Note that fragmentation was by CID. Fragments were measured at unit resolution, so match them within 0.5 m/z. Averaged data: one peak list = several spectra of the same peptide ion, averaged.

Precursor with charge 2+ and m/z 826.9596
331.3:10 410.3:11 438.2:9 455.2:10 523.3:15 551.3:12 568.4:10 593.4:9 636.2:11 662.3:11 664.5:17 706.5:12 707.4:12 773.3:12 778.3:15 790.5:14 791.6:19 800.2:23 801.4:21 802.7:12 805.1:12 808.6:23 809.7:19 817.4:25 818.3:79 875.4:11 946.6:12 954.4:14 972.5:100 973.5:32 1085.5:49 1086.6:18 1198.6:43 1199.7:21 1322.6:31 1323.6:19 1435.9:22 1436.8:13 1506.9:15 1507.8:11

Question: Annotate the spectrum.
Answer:
331.3 y3
438.2 b5-17
455.2 b5
551.3 b6-17
568.4 b6
593.4 y5
664.5 b7-17
706.5 y13^2
778.3 y7
817.4 y8-18
875.4 b9
946.6 b10
954.4 y9-18
972.5 y9
973.5 y9 13C
1085.5 y10
1086.6 y10 13C
1198.6 y11
1199.7 y11 13C
1322.6 b13
1323.6 b13 13C
1435.9 b14
1436.8 b14 13C
1506.9 b15
1507.8 b15 13C

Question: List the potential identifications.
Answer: {"LGANVLLHGANFDIAK": "99%"}